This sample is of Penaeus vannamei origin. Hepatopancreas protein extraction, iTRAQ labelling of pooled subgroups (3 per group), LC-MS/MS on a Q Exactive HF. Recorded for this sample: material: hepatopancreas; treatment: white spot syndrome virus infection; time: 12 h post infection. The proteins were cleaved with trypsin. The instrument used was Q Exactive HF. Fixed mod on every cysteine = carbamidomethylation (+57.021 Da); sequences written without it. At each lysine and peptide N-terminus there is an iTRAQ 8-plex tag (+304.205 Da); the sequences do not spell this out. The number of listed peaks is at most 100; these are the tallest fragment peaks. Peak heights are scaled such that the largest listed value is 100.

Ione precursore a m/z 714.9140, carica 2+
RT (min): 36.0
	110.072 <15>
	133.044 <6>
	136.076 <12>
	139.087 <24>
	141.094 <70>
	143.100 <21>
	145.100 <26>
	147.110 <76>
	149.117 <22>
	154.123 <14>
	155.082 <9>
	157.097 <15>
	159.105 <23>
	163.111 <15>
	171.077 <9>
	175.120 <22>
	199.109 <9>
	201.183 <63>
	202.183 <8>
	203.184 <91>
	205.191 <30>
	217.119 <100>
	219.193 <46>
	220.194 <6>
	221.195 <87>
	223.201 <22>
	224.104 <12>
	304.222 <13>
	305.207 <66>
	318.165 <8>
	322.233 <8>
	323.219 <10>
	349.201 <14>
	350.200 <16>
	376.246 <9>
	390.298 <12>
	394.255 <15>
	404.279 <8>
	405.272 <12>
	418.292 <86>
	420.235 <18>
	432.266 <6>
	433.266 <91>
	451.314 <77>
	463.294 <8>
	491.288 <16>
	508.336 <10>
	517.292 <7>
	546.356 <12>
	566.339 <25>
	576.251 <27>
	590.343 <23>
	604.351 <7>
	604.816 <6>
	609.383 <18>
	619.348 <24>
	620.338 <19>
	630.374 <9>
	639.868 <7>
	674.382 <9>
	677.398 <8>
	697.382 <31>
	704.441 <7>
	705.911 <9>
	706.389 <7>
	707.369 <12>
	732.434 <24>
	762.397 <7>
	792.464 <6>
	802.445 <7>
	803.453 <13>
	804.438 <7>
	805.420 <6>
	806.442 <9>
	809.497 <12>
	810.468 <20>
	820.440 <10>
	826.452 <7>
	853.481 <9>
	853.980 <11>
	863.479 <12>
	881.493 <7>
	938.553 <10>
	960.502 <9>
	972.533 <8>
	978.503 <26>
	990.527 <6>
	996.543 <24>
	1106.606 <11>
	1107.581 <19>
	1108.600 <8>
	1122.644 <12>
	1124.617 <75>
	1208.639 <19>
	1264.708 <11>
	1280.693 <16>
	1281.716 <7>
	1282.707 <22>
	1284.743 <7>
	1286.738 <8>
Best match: WESIGTK - about even
Neutral mass: 1427.813 Da
What each peak is:
451.314: y1
463.294: a1
491.288: b1
609.383: y3
620.338: b2
705.911: parent-H2O^2+
706.389: parent-NH3^2+
707.369: b3
792.464: y5-NH3
802.445: b4-H2O
809.497: y5
820.440: b4
938.553: y6
960.502: b6-H2O
978.503: b6